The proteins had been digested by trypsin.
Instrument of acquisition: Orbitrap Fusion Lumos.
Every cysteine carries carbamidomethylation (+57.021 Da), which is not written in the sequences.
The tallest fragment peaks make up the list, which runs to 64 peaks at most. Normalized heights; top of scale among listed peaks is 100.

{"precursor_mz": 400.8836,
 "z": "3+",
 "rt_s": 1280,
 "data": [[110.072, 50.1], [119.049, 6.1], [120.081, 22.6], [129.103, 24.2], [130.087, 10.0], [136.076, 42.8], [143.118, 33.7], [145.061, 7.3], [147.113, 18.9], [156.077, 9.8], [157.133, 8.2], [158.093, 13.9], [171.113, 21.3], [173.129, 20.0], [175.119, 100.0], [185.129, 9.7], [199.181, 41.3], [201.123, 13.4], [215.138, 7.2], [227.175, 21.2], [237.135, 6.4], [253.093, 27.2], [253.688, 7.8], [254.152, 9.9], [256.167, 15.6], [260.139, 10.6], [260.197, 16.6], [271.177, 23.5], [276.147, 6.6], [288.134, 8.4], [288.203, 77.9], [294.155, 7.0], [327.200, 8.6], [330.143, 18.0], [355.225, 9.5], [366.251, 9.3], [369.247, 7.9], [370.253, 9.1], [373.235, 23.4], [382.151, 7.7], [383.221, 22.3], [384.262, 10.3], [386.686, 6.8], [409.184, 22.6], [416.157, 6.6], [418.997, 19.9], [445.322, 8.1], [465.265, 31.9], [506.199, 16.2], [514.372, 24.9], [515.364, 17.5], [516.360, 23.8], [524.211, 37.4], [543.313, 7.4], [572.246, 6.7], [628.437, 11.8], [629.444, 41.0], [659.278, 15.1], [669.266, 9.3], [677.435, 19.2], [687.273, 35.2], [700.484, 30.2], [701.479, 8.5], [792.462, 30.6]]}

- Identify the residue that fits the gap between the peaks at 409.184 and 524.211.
  Spacing 115.027 -> aspartate (D), residue mass 115.027.

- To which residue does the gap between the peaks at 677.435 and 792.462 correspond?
  Here the gap is 115.027, a match for aspartate (D) with its residue mass of 115.027.

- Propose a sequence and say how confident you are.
  #1 N(deam)GVHDYLLIR (confident)

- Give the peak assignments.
  - y1, 175.119
- y2, 288.203
- Imm-H, 110.072
- Imm-Y, 136.076
- internal-LL-CO, 199.181
- b5, 524.211
- b6, 687.273
- y7++, 465.265
- y6, 792.462
- internal-HD, 253.093
- y4, 514.372
- y2-NH3, 271.177
- b4, 409.184
- internal-LL, 227.175
- y5, 677.435
- b5-H2O, 506.199
- a6, 659.278
- y1-NH3, 158.093
- y3-NH3, 384.262
- b6-H2O, 669.266
- y9++, 543.313
- a2, 145.061
- internal-GVH, 294.155
- internal-HDY, 416.157
- internal-VH, 237.135

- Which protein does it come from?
  Succinate dehydrogenase hydrophobic membrane anchor subunit (VC_2090, Q9KQB0), residues 11 to 20.

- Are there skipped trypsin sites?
  Missed cleavages: none.